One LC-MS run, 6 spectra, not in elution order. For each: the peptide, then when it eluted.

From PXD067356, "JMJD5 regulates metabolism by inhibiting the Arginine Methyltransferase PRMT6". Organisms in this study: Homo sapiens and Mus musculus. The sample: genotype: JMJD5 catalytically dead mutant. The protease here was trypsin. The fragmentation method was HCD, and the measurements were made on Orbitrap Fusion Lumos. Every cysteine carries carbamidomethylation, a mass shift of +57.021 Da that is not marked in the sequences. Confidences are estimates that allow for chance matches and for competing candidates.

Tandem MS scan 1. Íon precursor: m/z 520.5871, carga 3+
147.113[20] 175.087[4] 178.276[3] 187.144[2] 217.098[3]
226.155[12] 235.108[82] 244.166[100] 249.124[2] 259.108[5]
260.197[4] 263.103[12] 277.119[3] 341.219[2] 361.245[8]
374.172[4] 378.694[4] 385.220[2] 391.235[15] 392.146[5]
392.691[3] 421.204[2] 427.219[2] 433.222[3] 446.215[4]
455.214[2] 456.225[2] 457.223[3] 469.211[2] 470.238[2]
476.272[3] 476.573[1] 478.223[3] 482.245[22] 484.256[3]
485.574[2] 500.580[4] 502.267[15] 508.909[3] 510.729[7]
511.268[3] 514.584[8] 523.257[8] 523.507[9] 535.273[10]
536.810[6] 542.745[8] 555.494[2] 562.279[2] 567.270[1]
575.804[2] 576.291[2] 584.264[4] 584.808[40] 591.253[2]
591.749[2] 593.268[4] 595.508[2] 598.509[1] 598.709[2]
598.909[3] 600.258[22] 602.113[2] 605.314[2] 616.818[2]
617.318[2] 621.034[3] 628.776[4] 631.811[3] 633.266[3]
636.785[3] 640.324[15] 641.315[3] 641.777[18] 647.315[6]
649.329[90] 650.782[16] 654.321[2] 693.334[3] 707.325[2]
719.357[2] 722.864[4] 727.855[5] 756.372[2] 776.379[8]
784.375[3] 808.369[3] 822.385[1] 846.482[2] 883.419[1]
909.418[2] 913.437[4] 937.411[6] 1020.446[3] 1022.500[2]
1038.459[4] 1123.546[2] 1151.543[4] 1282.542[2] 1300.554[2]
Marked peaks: 147.113 is y1 +K; 260.197 is y2 +I; 361.245 is y3 +T; 476.272 is y4 +D; 605.314 is y5 +E; 719.357 is y6 +N; 776.379 is y7 +G; 913.437 is y8 +H; 457.223 is y8++; 535.273 is y9++ +R; 584.808 is y10++ +V; 649.329 is y11++ +E; 433.222 is y11+++; 722.864 is y12++ +F; 482.245 is y12+++; 263.103 is b2 +DF; 392.146 is b3 +E; 647.315 is b5 +VR; 784.375 is b6 +H; 392.691 is b6++; 421.204 is b7++ +G; 478.223 is b8++ +N; 542.745 is b9++ +E; 600.258 is b10++ +D; 1300.554 is b11 +T; 650.782 is b11++; 707.325 is b12++ +I; 575.804 is y10-H2O++; 576.291 is y10-NH3++; 640.324 is y11-H2O++; 591.253 is b10-H2O++; 591.749 is b10-NH3++; 1282.542 is b11-H2O; 641.777 is b11-H2O++; 235.108 is a2; 514.584 is parent-H2O+++; 249.124 is FE-CO internal; 259.108 is FE-H2O internal; 277.119 is FE internal; 385.220 is EVR internal
Rank 1: DFEVRHGNEDTIK - 99%
Elution time: 23.3 minutes

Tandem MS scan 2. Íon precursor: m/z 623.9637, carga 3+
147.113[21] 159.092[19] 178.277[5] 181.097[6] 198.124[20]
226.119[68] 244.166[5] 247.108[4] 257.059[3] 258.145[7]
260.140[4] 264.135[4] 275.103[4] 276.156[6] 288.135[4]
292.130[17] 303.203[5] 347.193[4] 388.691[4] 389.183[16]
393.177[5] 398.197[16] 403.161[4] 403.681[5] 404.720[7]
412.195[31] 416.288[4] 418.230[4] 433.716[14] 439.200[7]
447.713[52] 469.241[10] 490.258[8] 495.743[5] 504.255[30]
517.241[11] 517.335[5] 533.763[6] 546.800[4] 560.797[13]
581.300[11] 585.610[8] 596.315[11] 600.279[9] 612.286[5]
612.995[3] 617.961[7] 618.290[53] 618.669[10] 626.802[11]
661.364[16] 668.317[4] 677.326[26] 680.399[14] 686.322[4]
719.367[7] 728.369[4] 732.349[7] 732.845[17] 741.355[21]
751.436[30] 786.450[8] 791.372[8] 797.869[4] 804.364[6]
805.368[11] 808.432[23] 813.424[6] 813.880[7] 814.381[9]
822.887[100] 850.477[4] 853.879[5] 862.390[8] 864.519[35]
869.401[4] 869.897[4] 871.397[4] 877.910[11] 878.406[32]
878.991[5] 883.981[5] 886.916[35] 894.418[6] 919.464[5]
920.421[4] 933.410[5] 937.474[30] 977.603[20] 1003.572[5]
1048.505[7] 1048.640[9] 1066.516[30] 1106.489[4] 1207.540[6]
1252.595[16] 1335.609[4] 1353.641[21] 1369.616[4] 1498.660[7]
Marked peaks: 147.113 is y1 +K; 276.156 is y2 +E; 347.193 is y3 +A; 418.230 is y4 +A; 661.364 is y6 +SR; 808.432 is y7 +F; 404.720 is y7++; 937.474 is y8 +E; 469.241 is y8++; 1066.516 is y9 +E; 533.763 is y9++; 1252.595 is y10 +W; 626.802 is y10++; 1353.641 is y11 +T; 677.326 is y11++; 741.355 is y12++ +Q; 822.887 is y13++ +Y; 886.916 is y14++ +Q; 226.119 is b2 +PQ; 389.183 is b3 +Y; 517.241 is b4 +Q; 618.290 is b5 +T; 804.364 is b6 +W; 933.410 is b7 +E; 797.869 is b13++; 862.390 is b14++ +E; 258.145 is y2-H2O; 919.464 is y8-H2O; 1048.505 is y9-H2O; 668.317 is y11-H2O++; 732.349 is y12-H2O++; 732.845 is y12-NH3++; 813.880 is y13-H2O++; 814.381 is y13-NH3++; 877.910 is y14-H2O++; 878.406 is y14-NH3++; 600.279 is b5-H2O; 853.879 is b14-NH3++; 198.124 is a2; 617.961 is parent-H2O+++; 260.140 is TW-CO internal; 264.135 is QY-CO internal; 288.135 is TW internal; 292.130 is QY internal; 393.177 is YQT internal; 159.092 is immonium W
Rank 1: PQYQTWEEFSRAAEK - 99%
Looks chimeric with: NGQTREHALLAYTLGVK (3+, m/z 624.34): 303.203 is y3; 416.288 is y4; 517.335 is y5; 680.399 is y6; 686.322 is b6; 751.436 is y7; 864.519 is y8; 894.418 is b8; 977.603 is y9; 1048.640 is y10
Elution time: 34.4 minutes

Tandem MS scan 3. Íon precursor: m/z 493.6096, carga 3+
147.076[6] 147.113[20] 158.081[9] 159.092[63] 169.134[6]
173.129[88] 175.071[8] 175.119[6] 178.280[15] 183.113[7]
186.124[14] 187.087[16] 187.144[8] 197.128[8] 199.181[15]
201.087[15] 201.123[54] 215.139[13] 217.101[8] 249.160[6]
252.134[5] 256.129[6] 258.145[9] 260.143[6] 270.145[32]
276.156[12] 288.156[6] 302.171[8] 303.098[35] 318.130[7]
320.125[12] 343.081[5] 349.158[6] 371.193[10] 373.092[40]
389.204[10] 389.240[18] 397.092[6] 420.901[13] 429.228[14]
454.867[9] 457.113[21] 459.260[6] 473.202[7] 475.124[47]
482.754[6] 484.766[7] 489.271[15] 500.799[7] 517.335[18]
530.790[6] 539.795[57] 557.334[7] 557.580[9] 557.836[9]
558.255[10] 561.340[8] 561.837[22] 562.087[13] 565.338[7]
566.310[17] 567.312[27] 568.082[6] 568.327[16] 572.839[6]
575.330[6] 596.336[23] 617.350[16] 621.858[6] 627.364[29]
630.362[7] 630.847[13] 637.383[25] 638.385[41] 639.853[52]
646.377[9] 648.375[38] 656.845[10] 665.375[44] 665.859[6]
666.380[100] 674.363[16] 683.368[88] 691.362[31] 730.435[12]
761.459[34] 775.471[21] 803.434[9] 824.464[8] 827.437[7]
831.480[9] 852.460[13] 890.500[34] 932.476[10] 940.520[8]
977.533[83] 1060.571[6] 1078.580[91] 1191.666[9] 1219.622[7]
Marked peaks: 147.113 is y1 +K; 276.156 is y2 +E; 389.240 is y3 +L; 517.335 is y4 +K; 648.375 is y5 +M; 761.459 is y6 +I; 890.500 is y7 +E; 977.533 is y8 +S; 489.271 is y8++; 1078.580 is y9 +T; 539.795 is y9++; 1191.666 is y10 +L; 596.336 is y10++; 639.853 is y11++ +S; 683.368 is y12++ +S; 201.123 is b2 +IS; 288.156 is b3 +S; 258.145 is y2-H2O; 630.362 is y5-H2O; 1060.571 is y9-H2O; 530.790 is y9-H2O++; 630.847 is y11-H2O++; 674.363 is y12-H2O++; 183.113 is b2-H2O; 270.145 is b3-H2O; 173.129 is a2; 147.076 is SS-CO internal; 175.071 is SS internal; 187.144 is LT-CO internal; 197.128 is LT-H2O internal; 215.139 is LT internal; 260.143 is MK internal; 302.171 is SLT internal; 318.130 is TSE internal; 389.204 is SSLT internal
Rank 1: ISSLTSEIMKLEK - 99%
Elution time: 39.1 minutes

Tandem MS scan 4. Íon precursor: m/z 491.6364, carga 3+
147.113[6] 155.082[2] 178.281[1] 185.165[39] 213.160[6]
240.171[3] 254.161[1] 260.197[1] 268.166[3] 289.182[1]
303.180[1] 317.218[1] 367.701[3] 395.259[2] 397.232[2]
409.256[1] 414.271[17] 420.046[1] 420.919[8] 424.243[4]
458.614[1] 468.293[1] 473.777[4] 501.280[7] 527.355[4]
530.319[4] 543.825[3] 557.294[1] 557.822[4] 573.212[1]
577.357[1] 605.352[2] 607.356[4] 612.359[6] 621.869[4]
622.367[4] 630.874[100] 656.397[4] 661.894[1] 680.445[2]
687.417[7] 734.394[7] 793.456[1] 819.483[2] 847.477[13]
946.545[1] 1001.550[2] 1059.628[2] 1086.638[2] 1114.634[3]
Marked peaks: 147.113 is y1 +K; 260.197 is y2 +I; 317.218 is y3 +G; 414.271 is y4 +P; 527.355 is y5 +L; 656.397 is y6 +E; 793.456 is y7 +H; 397.232 is y7++; 630.874 is y11++; 420.919 is y11+++; 687.417 is y12++ +I; 458.614 is y12+++; 213.160 is b2 +VI; 680.445 is b6; 409.256 is b7++ +H; 946.545 is b8 +E; 473.777 is b8++; 1059.628 is b9 +L; 530.319 is b9++; 607.356 is b11++ +PG; 621.869 is y11-H2O++; 622.367 is y11-NH3++; 185.165 is a2; 155.082 is PG internal; 254.161 is PR internal; 268.166 is LPG internal; 468.293 is PRLT internal; 605.352 is PRLTH internal; 734.394 is PRLTHE internal
Rank 1: VIPRLTHELPGIK - 99%
Elution time: 33.1 minutes

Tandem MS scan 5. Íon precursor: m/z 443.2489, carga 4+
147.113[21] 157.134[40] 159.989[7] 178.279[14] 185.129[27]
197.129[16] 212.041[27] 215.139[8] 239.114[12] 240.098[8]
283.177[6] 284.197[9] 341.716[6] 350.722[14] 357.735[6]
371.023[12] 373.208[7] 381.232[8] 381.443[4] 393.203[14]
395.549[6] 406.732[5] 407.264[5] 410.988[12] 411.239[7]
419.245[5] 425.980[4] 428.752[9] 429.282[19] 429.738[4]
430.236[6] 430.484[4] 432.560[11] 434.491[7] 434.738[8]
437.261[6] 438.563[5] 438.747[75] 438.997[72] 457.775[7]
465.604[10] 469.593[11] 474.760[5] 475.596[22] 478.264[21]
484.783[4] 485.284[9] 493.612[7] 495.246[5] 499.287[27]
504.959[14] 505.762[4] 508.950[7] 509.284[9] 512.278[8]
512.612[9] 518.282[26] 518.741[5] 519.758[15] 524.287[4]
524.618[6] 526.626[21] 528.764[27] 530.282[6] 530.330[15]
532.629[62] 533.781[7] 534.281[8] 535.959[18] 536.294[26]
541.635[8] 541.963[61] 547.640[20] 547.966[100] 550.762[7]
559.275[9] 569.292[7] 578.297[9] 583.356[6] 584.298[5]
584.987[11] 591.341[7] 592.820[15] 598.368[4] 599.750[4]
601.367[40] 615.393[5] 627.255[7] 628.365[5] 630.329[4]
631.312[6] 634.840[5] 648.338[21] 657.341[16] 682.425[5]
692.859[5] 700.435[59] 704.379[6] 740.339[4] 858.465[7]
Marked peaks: 147.113 is y1 +K; 615.393 is y5; 357.735 is y6++ +V; 457.775 is y8++ +AE; 381.232 is y10+++ +AR; 628.365 is y11++ +N; 419.245 is y11+++; 504.959 is y13+++ +TR; 410.988 is y14++++ +Q; 528.764 is b9++; 578.297 is b10++ +V; 634.840 is b11++ +L; 475.596 is b12+++ +R; 518.282 is b13+++ +Q; 541.963 is b14+++ +A; 485.284 is y4-NH3; 598.368 is y5-NH3; 240.098 is b2-H2O; 519.758 is b9-H2O++; 569.292 is b10-H2O++; 704.379 is b12-NH3++; 438.747 is parent-H2O++++; 438.997 is parent-NH3++++; 411.239 is y14++++ isotope
Rank 1: EQTRNARAEVLRQAK - 99%
Looks chimeric with: ALVATPGKK (2+, m/z 442.78): 185.129 is b2; 284.197 is b3; 429.282 is y4; 530.330 is y5; 601.367 is y6; 700.435 is y7
Elution time: 17.8 minutes

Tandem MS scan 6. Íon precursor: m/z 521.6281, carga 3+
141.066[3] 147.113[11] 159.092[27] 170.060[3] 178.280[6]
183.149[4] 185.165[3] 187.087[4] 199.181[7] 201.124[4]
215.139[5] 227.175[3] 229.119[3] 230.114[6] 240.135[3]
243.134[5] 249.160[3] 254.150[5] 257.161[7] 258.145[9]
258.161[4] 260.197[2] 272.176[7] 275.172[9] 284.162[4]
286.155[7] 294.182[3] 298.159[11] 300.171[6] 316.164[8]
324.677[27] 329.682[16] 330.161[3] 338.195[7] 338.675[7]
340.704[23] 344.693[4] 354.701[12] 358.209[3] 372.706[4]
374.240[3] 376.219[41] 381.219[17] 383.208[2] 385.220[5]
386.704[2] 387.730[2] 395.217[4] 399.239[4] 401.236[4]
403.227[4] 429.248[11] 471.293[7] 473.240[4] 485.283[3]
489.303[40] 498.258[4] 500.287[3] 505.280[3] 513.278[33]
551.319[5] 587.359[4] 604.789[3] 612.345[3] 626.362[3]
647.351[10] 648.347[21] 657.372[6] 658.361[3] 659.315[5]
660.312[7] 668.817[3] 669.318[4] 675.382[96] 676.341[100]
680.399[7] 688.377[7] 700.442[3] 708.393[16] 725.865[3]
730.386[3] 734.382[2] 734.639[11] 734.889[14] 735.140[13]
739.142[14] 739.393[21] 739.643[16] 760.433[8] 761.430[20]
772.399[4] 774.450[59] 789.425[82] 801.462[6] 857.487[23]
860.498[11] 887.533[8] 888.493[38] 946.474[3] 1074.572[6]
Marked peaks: 147.113 is y1 +K; 275.172 is y2 +Q; 376.219 is y3 +T; 489.303 is y4 +L; 675.382 is y5 +W; 338.195 is y5++; 774.450 is y6 +V; 387.730 is y6++; 887.533 is y7 +L; 647.351 is y10++ +DQY; 385.220 is b3 +IRD; 513.278 is b4 +Q; 676.341 is b5 +Y; 338.675 is b5++; 789.425 is b6 +L; 395.217 is b6++; 888.493 is b7 +V; 1074.572 is b8 +W; 257.161 is y2-H2O; 258.145 is y2-NH3; 358.209 is y3-H2O; 471.293 is y4-H2O; 657.372 is y5-H2O; 658.361 is y5-NH3; 329.682 is y5-NH3++; 659.315 is b5-NH3; 330.161 is b5-NH3++; 772.399 is b6-NH3; 386.704 is b6-NH3++; 485.283 is a4; 648.347 is a5; 761.430 is a6; 860.498 is a7; 215.139 is LT internal; 230.114 is TQ internal; 258.161 is VW-CO internal; 272.176 is WL-CO internal; 286.155 is VW internal; 300.171 is WL internal; 399.239 is LVW internal; 500.287 is VWLT internal; 159.092 is immonium W
Rank 1: IRDQYLVWLTQK - 99%
Elution time: 40.5 minutes